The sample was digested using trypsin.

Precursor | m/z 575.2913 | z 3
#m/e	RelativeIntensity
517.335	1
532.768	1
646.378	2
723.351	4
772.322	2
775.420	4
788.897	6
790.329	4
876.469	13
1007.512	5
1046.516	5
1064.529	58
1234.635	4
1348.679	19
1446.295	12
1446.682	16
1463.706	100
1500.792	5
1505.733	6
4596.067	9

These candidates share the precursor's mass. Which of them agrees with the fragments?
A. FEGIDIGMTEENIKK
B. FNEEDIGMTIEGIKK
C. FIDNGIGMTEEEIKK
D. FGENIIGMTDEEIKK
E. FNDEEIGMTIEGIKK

C, which is FIDNGIGMTEEEIKK.

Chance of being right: 99%
Interpreted peaks:
517.335  y(4)
532.768  y(9)^2
646.378  y(5)
723.351  y(13)-H2O^2
775.420  y(6)
788.897  y(14)^2
876.469  y(7)
1007.512  y(8)
1046.516  y(9)-H2O
1064.529  y(9)
1234.635  y(11)
1348.679  y(12)
1446.682  y(13)-NH3
1463.706  y(13)